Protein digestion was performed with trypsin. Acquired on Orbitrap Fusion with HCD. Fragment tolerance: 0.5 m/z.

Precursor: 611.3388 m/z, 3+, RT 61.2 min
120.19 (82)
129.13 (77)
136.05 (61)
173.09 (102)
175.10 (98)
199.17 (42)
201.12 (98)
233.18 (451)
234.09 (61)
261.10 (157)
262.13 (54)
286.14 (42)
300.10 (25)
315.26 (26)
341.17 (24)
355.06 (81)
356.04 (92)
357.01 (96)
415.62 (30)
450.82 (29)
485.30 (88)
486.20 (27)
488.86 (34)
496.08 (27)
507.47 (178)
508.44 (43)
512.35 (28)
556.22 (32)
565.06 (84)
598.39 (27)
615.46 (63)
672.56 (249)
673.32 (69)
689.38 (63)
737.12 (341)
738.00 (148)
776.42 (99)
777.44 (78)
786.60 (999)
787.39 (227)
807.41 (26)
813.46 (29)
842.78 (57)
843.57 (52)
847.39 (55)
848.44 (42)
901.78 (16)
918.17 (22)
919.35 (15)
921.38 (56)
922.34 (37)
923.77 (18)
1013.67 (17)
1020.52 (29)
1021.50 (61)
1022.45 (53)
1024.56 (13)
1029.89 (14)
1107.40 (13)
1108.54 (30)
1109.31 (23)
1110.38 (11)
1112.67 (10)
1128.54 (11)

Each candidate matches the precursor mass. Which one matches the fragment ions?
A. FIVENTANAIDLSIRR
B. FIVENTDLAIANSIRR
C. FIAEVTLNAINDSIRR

B, that is, FIVENTDLAIANSIRR.

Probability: 0.99
Annotation: immonium F (120.19), y_1 (175.10), a_2 (233.18), b_2 (261.10), y_8^2 (450.82), y_9^2 (507.47), y_10^2 (565.06), y_11^2 (615.46), y_12^2 (672.56), y_13^2 (737.12), y_14^2 (786.60), y_9 (1013.67)